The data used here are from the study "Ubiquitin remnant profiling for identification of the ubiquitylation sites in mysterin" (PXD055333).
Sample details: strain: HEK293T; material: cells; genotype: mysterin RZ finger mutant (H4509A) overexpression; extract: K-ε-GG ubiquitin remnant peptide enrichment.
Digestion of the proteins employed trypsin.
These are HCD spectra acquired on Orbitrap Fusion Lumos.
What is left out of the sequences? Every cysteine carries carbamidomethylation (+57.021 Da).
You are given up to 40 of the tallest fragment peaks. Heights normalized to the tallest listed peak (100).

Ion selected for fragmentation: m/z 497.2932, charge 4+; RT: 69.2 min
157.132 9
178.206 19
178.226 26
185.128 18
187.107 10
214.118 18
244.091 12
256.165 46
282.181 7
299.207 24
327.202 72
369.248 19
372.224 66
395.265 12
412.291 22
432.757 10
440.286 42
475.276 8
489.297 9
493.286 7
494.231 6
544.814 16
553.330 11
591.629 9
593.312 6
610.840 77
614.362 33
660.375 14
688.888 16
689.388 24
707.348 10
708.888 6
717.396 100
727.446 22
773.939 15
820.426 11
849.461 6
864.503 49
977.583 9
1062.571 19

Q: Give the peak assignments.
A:
y13^2 717.40
y10^2 610.84
b4 327.20
y4 372.22
y7 864.50
b3 256.17
b5 440.29
y5 614.36
y12^2 13C 689.39
a4 299.21
y6 727.45
a5 412.29
int AAIL 369.25
b2 185.13
int AAA 214.12
y12^2 688.89
y9-NH3^2 544.81
y14^2 773.94
y11^2 660.38
int DQ 244.09
y9^2 553.33
y7^2 432.76
y8^2 489.30
a2 157.13
y8 977.58
int HIK(gg) 493.29
int DQIH 494.23
y13-NH3^2 708.89

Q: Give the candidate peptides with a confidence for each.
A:
1) LAAAILGGVDQIHIK(gg)PGAK - near certain, 99%

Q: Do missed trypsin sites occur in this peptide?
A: Zero.